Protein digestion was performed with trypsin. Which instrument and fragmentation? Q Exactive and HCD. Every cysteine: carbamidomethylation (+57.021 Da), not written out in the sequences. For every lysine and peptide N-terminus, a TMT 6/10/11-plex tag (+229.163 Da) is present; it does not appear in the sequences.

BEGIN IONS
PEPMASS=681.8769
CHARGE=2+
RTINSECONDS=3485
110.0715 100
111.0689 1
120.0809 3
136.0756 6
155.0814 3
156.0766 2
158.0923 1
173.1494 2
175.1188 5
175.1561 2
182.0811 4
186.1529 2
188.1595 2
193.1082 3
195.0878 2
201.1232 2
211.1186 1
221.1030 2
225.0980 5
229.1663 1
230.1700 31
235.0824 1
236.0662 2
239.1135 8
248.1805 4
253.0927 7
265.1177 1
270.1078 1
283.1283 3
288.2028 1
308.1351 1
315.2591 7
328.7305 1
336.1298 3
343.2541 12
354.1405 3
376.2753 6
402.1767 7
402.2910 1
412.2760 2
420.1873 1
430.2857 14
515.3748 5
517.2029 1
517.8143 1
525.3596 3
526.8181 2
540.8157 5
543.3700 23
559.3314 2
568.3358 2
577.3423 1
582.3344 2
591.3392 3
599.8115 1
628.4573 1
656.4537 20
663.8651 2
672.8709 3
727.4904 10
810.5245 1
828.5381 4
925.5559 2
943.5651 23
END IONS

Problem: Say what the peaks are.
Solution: y1 +Y (182.0811), y2 +T (283.1283), y3 +H (420.1873), b1 +L (343.2541), b2 +S (430.2857), b3 +I (543.3700), b4 +I (656.4537), b5 +A (727.4904), b6 +T (828.5381), b7 +D (943.5651), b8^2 +H (540.8157), b9^2 +T (591.3392), y2-H2O (265.1177), y3-H2O (402.1767), y4-H2O (517.2029), b2-H2O (412.2760), b3-H2O (525.3596), b6-H2O (810.5245), b7-H2O (925.5559), b9-H2O^2 (582.3344), a1 (315.2591), a2 (402.2910), a3 (515.3748), a4 (628.4573), parent-H2O^2 (672.8709), SI internal (201.1232), HT-CO internal (211.1186), HT-H2O internal (221.1030), DH-CO internal (225.0980), HT internal (239.1135), DH internal (253.0927), TDH-H2O internal (336.1298), TDH internal (354.1405), immonium H (110.0715), immonium Y (136.0756), tag ion (230.1700)

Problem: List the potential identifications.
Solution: LSIIATDHTY
Assignment confidence: confident, 99%

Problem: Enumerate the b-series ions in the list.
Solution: b1, b2, b3, b4, b5, b6, b7, b8 and b9.

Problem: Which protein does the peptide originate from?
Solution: Collagen alpha-1(VI) chain (COL6A1, P12109), residues 200 to 209.

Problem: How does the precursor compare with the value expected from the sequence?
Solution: By calculation the m/z is 681.8770, which means an error of -0.1 ppm.

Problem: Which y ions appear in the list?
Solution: y1, y2 and y3.